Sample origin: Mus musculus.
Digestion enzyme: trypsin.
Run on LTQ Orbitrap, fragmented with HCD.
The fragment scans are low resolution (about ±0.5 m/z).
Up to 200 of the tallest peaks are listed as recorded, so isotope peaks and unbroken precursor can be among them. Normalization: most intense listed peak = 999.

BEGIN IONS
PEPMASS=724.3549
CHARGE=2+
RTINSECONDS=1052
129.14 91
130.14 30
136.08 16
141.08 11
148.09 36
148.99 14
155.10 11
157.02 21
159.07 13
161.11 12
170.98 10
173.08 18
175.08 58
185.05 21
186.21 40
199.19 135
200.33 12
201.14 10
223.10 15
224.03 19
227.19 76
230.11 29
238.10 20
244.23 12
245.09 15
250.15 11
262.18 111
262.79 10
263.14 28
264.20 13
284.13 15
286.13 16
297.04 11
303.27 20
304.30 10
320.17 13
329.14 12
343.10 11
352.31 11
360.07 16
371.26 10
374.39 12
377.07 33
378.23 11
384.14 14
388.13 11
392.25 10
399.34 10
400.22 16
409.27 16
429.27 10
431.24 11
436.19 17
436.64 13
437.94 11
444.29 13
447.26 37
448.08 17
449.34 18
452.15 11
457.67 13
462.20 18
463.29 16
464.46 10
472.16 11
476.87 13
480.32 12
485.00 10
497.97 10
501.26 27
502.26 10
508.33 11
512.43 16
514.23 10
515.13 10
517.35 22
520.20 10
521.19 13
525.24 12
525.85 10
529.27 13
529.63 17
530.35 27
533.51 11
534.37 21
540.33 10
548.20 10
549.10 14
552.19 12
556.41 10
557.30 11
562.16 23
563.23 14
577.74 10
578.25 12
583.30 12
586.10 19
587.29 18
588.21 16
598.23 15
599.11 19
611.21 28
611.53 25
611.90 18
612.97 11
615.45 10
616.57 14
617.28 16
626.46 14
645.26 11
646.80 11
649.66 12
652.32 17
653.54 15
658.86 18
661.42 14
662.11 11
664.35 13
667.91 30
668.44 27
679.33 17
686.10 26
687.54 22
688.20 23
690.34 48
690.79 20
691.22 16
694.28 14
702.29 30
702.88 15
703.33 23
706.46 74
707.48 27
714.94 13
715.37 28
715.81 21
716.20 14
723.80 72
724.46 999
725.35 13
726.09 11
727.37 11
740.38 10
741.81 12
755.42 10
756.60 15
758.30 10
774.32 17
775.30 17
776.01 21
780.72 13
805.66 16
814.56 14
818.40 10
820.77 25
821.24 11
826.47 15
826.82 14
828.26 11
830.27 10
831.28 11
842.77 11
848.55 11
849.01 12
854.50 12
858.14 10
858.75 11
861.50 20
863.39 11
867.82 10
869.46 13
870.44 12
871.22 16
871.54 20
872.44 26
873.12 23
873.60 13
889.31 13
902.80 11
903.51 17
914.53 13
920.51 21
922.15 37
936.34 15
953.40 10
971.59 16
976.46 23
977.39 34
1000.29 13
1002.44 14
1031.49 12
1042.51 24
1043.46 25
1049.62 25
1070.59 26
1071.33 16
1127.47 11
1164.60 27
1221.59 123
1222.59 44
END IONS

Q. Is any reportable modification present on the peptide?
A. No.

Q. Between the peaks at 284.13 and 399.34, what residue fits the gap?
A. The match is aspartate (D): gap 115.21, residue mass 115.03.

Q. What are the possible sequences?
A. LLGDEDDQSTAKR, probability 99%

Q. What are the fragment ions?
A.
ion	m/z
y1	175.08
a2	199.19
b2	227.19
b3	284.13
y2	303.27
a4	371.26
y3	374.39
b4	399.34
y6	690.34
precursor-18(2+)	715.37
b7-18	740.38
b7	758.30
y8	920.51
y9	1049.62
b11-18	1127.47
y10	1164.60
y11	1221.59
y11 iso1	1222.59

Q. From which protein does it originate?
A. Zinc finger and BTB domain-containing protein 24 (Zbtb24, Q80X44), residues 268 to 280.